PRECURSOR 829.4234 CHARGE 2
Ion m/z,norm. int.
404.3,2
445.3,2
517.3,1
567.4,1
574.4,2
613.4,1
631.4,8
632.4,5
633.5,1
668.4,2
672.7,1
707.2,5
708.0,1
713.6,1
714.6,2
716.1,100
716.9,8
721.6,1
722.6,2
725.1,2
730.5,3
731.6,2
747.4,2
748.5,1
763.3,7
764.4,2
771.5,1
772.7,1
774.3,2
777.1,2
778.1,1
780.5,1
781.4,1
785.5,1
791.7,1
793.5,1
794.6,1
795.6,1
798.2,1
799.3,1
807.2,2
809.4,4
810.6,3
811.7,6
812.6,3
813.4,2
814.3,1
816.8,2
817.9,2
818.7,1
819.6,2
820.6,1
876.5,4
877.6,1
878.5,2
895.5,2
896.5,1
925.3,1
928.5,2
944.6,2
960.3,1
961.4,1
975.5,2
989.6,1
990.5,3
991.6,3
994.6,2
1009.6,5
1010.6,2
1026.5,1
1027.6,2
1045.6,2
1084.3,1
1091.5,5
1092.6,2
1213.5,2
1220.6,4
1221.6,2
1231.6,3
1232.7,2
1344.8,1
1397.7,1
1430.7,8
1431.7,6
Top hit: NLPIETNIMDLDAAK - very strong, 99%
Modifications: none
Molecular formula: C71H120N18O25S
Cleavages seen: 6 of 14
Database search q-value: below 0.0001
Precursor neutral mass: 1656.832 Da
Residues whose order the peaks leave open: N1-L2, P3-I4, M9-K15
Assigned peaks: [(716.1, "y13++"), (763.3, "y7"), (876.5, "y8"), (990.5, "y9"), (1009.6, "b9-NH3"), (1010.6, "b9-NH3 M+1"), (1091.5, "y10"), (1092.6, "y10 M+1"), (1220.6, "y11"), (1221.6, "y11 M+1"), (1430.7, "y13"), (1431.7, "y13 M+1")]

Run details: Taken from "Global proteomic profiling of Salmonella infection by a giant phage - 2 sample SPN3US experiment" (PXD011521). Cells pelleted and boiled in SDS buffer; SDS-PAGE with six gel slices per lane; TCEP reduction, iodoacetamide alkylation, trypsin digestion; label-free HPLC-ESI-MS/MS on an LTQ Orbitrap Velos Pro. Proteolytic enzyme: trypsin. Recorded on LTQ Orbitrap Velos. Fragments were measured at unit resolution, so match them within 0.5 m/z.